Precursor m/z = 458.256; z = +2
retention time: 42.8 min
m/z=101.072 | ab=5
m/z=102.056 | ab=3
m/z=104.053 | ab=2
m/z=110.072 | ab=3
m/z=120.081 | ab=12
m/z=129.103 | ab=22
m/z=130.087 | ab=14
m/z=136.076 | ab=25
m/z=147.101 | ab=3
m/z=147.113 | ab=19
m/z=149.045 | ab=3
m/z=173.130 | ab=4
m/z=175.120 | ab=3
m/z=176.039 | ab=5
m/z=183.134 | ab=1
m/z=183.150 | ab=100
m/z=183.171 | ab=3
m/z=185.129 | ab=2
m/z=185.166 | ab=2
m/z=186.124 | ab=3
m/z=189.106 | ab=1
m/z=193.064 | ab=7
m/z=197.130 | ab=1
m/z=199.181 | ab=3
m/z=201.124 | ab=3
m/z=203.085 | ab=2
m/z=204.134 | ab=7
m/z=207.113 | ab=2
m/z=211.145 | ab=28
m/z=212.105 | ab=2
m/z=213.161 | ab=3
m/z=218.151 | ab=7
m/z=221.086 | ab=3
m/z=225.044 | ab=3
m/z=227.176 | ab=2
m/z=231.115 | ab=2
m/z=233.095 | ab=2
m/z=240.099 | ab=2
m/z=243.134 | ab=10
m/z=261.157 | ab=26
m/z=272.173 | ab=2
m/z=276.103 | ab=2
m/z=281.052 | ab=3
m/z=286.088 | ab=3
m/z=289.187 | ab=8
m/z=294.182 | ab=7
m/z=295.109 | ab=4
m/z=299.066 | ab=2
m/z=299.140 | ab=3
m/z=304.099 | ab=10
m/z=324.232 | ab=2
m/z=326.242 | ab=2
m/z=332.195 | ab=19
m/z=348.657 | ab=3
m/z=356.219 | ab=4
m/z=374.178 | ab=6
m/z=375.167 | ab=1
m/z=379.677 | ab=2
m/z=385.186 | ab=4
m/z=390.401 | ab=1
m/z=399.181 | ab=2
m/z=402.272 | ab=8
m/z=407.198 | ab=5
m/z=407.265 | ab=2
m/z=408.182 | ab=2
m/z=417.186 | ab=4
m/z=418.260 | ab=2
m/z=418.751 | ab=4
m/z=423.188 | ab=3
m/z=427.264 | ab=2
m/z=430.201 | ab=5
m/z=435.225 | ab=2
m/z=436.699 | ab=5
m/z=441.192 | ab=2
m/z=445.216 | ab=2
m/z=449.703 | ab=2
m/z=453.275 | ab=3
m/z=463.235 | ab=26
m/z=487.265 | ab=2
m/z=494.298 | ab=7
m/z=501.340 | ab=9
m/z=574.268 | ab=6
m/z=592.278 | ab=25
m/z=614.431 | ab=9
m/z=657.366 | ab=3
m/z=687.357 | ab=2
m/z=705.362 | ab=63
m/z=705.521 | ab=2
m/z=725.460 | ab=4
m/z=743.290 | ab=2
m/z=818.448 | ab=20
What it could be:
1. PIIEMAGGK (confidence 99%)
Elemental formula: C40H70N10O12S; Theoretical neutral mass: 914.4895 Da; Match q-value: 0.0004; Species: Saccharomyces cerevisiae; Observed mass: 914.497 Da; Specificity: one end was not made by the enzyme
Identified fragments: y1 +K 147.113, y2 +G 204.134, y3 +G 261.157, y4 +A 332.195, y5 +M 463.235, y6 +E 592.278, y7 +I 705.362, y8 +I 818.448, b2 +PI 211.145, b3 +I 324.232, b4 +E 453.275, y1-H2O 129.103, y1-NH3 130.087, y2-H2O 186.124, y6-H2O 574.268, y7-H2O 687.357, a2 183.150, internal II-CO 199.181, internal MA 203.085, internal II 227.176, internal IE 243.134, internal IIE 356.219, internal IEM 374.178, internal IEMA 445.216, imm. E 102.056, imm. M 104.053

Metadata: Material from Saccharomyces cerevisiae was analysed. The sample: material: mitochondria; genotype: wild type; method: Orbitrap Exploris 480, DDA positive mode. The protein sample was treated with trypsin for digestion. Acquired with HCD fragmentation.